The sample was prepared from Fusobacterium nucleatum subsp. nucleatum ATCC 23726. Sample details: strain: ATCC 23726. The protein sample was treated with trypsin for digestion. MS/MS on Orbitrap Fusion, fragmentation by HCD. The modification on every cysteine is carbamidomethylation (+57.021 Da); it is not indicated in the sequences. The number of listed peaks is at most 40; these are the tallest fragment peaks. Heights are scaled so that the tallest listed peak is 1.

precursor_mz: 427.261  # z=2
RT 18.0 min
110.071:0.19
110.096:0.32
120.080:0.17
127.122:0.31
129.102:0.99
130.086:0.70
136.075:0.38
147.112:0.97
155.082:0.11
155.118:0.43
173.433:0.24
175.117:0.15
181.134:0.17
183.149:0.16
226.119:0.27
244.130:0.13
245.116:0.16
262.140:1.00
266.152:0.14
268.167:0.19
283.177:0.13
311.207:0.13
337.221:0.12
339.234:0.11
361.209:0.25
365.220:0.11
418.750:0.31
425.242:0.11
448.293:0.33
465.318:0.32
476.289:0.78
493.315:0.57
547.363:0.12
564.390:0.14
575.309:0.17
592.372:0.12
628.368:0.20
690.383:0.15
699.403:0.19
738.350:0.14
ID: [Delta:H(2)C(2)]-KAGPIVDK
Conf.: very likely
Mods: an acetaldehyde adduct on the N-terminus; Monoisotopic mass: 852.5069 Da; Intensity explained: 72%; Bonds covered: 6 of 7; Species: Fusobacterium nucleatum
Fragment matches:
110.071:0.19 (?)
110.096:0.32 (?)
120.080:0.17 (?)
127.122:0.31 (a1+)
129.102:0.99 (y1-H2O+)
130.086:0.70 (y1-NH3+)
136.075:0.38 (?)
147.112:0.97 (y1+)
155.082:0.11 (internal GP)
155.118:0.43 (b1+)
173.433:0.24 (?)
175.117:0.15 (?)
181.134:0.17 (?)
183.149:0.16 (?)
226.119:0.27 (internal AGP)
244.130:0.13 (y2-H2O+)
245.116:0.16 (y2-NH3+)
262.140:1.00 (y2+)
266.152:0.14 (b3-NH3+)
268.167:0.19 (internal GPI)
283.177:0.13 (b3+)
311.207:0.13 (?)
337.221:0.12 (?)
339.234:0.11 (?)
361.209:0.25 (y3+)
365.220:0.11 (?)
418.750:0.31 (p-NH3++)
425.242:0.11 (internal PIVD)
448.293:0.33 (?)
465.318:0.32 (a5+)
476.289:0.78 (b5-NH3+)
493.315:0.57 (b5+)
547.363:0.12 (?)
564.390:0.14 (?)
575.309:0.17 (?)
592.372:0.12 (?)
628.368:0.20 (y6+)
690.383:0.15 (b7-NH3+)
699.403:0.19 (y7+)
738.350:0.14 (?)